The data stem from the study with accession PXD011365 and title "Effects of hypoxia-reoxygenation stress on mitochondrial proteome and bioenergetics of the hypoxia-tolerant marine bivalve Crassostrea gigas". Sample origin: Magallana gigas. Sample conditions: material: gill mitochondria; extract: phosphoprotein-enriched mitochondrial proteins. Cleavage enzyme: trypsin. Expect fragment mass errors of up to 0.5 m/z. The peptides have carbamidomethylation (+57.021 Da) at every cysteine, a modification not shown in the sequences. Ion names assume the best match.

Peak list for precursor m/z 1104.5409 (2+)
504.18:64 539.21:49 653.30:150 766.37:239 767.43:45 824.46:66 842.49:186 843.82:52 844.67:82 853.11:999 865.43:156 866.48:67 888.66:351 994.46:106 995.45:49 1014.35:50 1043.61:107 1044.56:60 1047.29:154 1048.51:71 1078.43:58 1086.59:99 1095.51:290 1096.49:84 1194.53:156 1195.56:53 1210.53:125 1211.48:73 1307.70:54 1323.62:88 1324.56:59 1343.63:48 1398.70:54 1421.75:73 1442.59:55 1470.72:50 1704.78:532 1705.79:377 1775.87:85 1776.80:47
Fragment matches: 539.21 y4; 653.30 y5 +N; 766.37 y6 +L; 865.43 y7 +V; 994.46 y8 +E; 1194.53 y10 +VT; 1307.70 y11 +L; 1421.75 y12 +N; 1704.78 y15 +PGE; 853.11 y15++; 1775.87 y16 +A; 888.66 y16++; 504.18 b5; 1014.35 b10; 1343.63 b13 +VTE; 1442.59 b14 +V; 1078.43 y9-NH3; 843.82 y15-H2O++; 767.43 y6 isotope; 866.48 y7 isotope; 1195.56 y10 isotope; 1705.79 y15 isotope; 1776.80 y16 isotope
Rank 1: MSDVAPGENLVTEVLNNYSR
Confidence in the match: strong, 90%
Calculated mass: 2207.0528 Da
Explained intensity: 70%
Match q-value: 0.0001
Neutral mass: 2207.067 Da
Order not fixed by the main ion series: M1-V4, P6-E8, V11-T12, N17-R20